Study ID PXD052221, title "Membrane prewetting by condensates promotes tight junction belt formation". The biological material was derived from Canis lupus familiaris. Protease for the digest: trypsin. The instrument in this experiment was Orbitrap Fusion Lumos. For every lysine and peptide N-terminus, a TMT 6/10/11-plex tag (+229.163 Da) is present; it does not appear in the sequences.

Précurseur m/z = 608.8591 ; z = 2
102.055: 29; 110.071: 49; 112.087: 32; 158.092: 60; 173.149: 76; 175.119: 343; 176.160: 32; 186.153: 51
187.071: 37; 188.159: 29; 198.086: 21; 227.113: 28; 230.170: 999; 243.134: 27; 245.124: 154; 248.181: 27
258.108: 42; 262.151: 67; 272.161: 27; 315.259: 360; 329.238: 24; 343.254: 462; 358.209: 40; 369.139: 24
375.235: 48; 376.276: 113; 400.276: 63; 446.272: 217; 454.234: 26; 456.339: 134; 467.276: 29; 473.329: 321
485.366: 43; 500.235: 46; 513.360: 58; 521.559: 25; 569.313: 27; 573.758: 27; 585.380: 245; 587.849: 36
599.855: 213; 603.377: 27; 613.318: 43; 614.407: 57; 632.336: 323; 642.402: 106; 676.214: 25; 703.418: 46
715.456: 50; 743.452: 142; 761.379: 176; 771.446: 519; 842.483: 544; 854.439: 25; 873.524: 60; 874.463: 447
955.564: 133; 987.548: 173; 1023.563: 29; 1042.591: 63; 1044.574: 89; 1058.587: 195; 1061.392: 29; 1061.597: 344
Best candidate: ILEGEAISR
Assignment confidence: near certain, 99%
PTMs: only the fixed ones; Chemical formula: C50[13C]4H94N13[15N]O17; Mass error: +0.9 ppm; Bond coverage: 8 of 8; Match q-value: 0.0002
Annotated peaks:
- imm(E), 102.055
- imm(R-17), 112.087
- y1-17, 158.092
- y1, 175.119
- int EG, 187.071
- tag ion, 230.170
- int LE, 243.134
- y2-17, 245.124
- int GEA, 258.108
- y2, 262.151
- int AIS, 272.161
- a1, 315.259
- b1, 343.254
- y3-17, 358.209
- y3, 375.235
- y4, 446.272
- b2, 456.339
- b3, 585.380
- prec-18^2, 599.855
- a4, 614.407
- y6, 632.336
- b4, 642.402
- a5, 743.452
- y7, 761.379
- b5, 771.446
- b6, 842.483
- y8, 874.463
- b7, 955.564
- b8, 1042.591